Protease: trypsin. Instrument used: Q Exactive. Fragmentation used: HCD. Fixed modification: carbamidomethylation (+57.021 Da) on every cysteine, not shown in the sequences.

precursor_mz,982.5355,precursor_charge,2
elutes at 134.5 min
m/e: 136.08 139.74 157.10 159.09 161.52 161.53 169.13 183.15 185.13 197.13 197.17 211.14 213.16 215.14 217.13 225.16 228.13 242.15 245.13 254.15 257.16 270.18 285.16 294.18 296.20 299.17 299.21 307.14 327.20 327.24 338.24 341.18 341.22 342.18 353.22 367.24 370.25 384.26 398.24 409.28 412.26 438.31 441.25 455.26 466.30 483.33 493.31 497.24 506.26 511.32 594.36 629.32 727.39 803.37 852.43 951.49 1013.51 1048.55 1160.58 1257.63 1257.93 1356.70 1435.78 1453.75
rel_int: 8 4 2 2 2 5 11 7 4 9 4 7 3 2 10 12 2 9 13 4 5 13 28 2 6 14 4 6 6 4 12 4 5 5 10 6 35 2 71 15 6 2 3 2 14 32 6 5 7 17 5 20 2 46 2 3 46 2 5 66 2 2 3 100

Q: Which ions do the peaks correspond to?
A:
y2: 307.14
y7: 803.37
y9: 1013.51
y10: 1160.58
y11: 1257.63
y11 2+: 629.32
y12: 1356.70
y13: 1453.75
y13 2+: 727.39
b2: 157.10
b3: 270.18
b4: 341.22
b5: 398.24
b6: 511.32
b6-H2O: 493.31
a5: 370.25
a6: 483.33
int PV-CO: 169.13
int IP-CO: 183.15
int IA: 185.13
int PV: 197.13
int IP: 211.14
int VI: 213.16
int PF-CO: 217.13
int IAG: 242.15
int PF: 245.13
int PVP: 294.18
int PFP: 342.18
int GIPV: 367.24
int PVPF: 441.25
int PFPL: 455.26
int PNADV: 497.24

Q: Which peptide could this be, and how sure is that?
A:
  GVIAGIPVPFPLPNADVCK, high

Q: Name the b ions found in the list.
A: b2, b3, b4, b5 and b6.

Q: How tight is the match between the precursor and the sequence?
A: Since the calculated m/z is 982.5373, the error works out to -1.9 ppm.